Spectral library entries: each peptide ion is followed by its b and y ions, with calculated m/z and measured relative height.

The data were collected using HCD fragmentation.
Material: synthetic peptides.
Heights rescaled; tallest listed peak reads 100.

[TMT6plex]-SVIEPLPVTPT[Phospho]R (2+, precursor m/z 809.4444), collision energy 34
    175.119;40 y1
    317.202;41 b1
    416.271;54 b2
    453.186;5 y3
    529.355;43 b3
    554.233;4 y4
    658.397;100 b4
    750.355;5 y6
    755.450;13 b5
    868.534;57 b6
    960.491;7 y8
    1064.655;15 b8
    1165.703;19 b9

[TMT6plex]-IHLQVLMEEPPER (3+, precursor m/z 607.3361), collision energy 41
    175.119;26 y1
    240.660;17 b2²⁺
    249.637;4 y4²⁺
    297.202;13 b3²⁺
    304.162;2 y2
    343.254;35 b1
    361.232;99 b4²⁺
    401.214;11 y3
    410.766;19 b5²⁺
    467.308;2 b6²⁺
    480.313;100 b2
    498.267;99 y4
    593.397;56 b3
    627.310;11 y5
    721.456;22 b4
    756.352;16 y6
    820.524;6 b5
    887.393;26 y7
    933.608;2 b6
    1000.477;17 y8
    1099.545;7 y9

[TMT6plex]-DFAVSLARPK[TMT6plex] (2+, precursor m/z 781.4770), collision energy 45
    345.197;87 b1
    376.276;22 y1
    473.328;100 y2
    492.266;44 b2
    545.316;3 b8²⁺
    563.303;59 b3
    609.382;4 y9²⁺
    629.430;3 y3
    662.371;32 b4
    700.467;5 y4
    749.403;32 b5
    813.551;4 y5
    862.487;9 b6
    900.583;12 y6
    933.524;9 b7
    999.651;8 y7
    1070.688;10 y8
    1089.625;2 b8
    1217.757;26 y9

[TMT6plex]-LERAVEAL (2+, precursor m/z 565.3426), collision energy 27
    132.102;11 y1
    203.139;22 y2
    332.182;5 y3
    343.254;7 b1
    350.221;9 b4²⁺
    399.755;6 b5²⁺
    464.277;100 b6²⁺
    472.297;9 b2
    499.795;74 b7²⁺
    628.398;2 b3
    658.388;7 y6
    787.431;4 y7
    798.503;2 b5
    927.546;5 b6

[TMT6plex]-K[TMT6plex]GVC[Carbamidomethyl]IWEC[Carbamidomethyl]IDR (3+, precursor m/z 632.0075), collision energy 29
    175.119;100 y1
    290.146;3 y2
    294.218;9 b1²⁺
    322.728;5 b2²⁺
    372.263;37 b3²⁺
    403.230;2 y3
    452.278;34 b4²⁺
    508.820;39 b5²⁺
    563.261;21 y4
    576.252;3 y8²⁺
    601.860;33 b6²⁺
    666.381;60 b7²⁺
    692.303;11 y5
    746.396;24 b8²⁺
    802.938;9 b9²⁺
    860.452;86 b10²⁺
    878.383;16 y6
    991.467;6 y7
    1151.497;6 y8

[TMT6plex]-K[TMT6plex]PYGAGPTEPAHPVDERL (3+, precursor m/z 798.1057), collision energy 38
    132.102;4 y1
    288.203;17 y2
    294.218;13 b1²⁺
    364.701;3 y6²⁺
    417.246;100 y3
    424.276;7 b3²⁺
    433.230;9 y7²⁺
    452.786;17 b4²⁺
    488.305;18 b5²⁺
    516.816;37 b6²⁺
    532.273;8 y4
    565.342;6 b7²⁺
    587.428;59 b1
    615.866;24 b8²⁺
    631.341;5 y5
    680.387;41 b9²⁺
    728.394;76 y6
    728.914;13 b10²⁺
    764.432;18 b11²⁺
    832.962;10 b12²⁺
    865.453;11 y7
    904.566;6 b4
    936.490;8 y8
    975.603;7 b5
    988.536;5 b15²⁺
    1032.624;14 b6
    1033.542;37 y9
    1359.767;7 b9
    1527.857;3 b11

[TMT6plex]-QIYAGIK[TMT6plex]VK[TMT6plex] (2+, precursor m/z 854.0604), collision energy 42
    358.229;100 b1
    376.276;39 y1
    471.313;41 b2
    475.344;18 y2
    501.857;4 y5²⁺
    537.376;3 y6²⁺
    616.892;3 b7²⁺
    618.908;3 y7²⁺
    634.376;29 b3
    705.413;11 b4
    762.435;26 b5
    832.602;18 y3
    875.519;14 b6
    945.686;5 y4
    1002.708;13 y5
    1073.745;14 y6
    1232.777;6 b7
    1236.808;10 y7
    1349.892;7 y8

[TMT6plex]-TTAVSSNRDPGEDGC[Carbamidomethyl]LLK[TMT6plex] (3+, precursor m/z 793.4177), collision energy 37
    331.218;21 b1
    376.276;67 y1
    432.266;13 b2
    489.360;30 y2
    503.303;28 b3
    523.793;12 b8²⁺
    581.307;100 b9²⁺
    602.371;25 b4
    602.444;8 y3
    609.323;7 y9²⁺
    658.344;3 b11²⁺
    689.403;15 b5
    722.865;14 b12²⁺
    744.888;5 y11²⁺
    762.474;7 y4
    776.435;9 b6
    780.379;67 b13²⁺
    801.909;4 y12²⁺
    808.889;3 b14²⁺
    819.496;73 y5
    845.425;3 y13²⁺
    888.905;19 b15²⁺
    890.478;7 b7
    934.523;21 y6
    938.475;7 y15²⁺
    945.447;12 b16²⁺
    973.994;6 y16²⁺
    1001.989;7 b17²⁺
    1024.518;13 y17²⁺
    1046.579;4 b8
    1063.566;8 y7
    1120.587;8 y8
    1161.606;16 b9
    1217.640;54 y9
    1315.680;2 b11
    1332.667;5 y10
    1444.723;2 b12
    1559.750;4 b13

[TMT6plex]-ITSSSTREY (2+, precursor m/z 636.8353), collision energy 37
    182.081;32 y1
    328.156;9 y5²⁺
    343.254;43 b1
    444.302;18 b2
    467.225;7 y3
    481.777;47 b7²⁺
    531.334;23 b3
    546.298;18 b8²⁺
    568.273;7 y4
    618.366;40 b4
    705.398;42 b5
    742.337;11 y6
    806.446;29 b6
    829.369;27 y7
    930.416;100 y8

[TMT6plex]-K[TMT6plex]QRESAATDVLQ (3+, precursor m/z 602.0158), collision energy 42
    147.076;31 y1
    260.160;7 y2
    294.218;1 b1²⁺
    436.298;1 b3²⁺
    500.819;2 b4²⁺
    544.335;1 b5²⁺
    579.853;3 b6²⁺
    587.428;1 b1
    615.372;4 b7²⁺
    646.341;1 y6
    665.896;4 b8²⁺
    723.409;100 b9²⁺
    772.943;3 b10²⁺
    1445.811;1 b9

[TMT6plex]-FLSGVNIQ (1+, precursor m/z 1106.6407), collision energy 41
    377.239;100 b1
    490.323;47 b2
    577.355;46 b3
    634.376;65 b4
    733.445;22 b5
    847.488;26 b6

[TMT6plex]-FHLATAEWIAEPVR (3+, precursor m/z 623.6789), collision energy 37
    175.119;22 y1
    257.652;22 b2²⁺
    274.187;1 y2
    314.194;32 b3²⁺
    349.713;35 b4²⁺
    371.240;49 y3
    377.239;20 b1
    400.237;24 b5²⁺
    435.745;16 y7²⁺
    500.283;49 y4
    514.298;100 b2
    571.320;98 y5
    593.316;6 b8²⁺
    627.382;26 b3
    649.858;2 b9²⁺
    684.404;56 y6
    698.419;23 b4
    799.466;10 b5
    870.483;50 y7
    999.546;49 b7
    1070.563;12 y9
    1171.611;11 y10
    1185.625;2 b8
    1242.648;4 y11

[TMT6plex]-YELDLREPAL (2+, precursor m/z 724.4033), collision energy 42
    132.102;3 y1
    203.139;13 y2
    300.192;29 y3
    393.234;24 b1
    429.234;2 y4
    510.290;19 b6²⁺
    522.276;42 b2
    574.811;4 b7²⁺
    585.336;43 y5
    635.360;20 b3
    698.420;95 y6
    750.387;100 b4
    813.446;5 y7
    863.471;13 b5
    926.531;6 y8
    1055.573;5 y9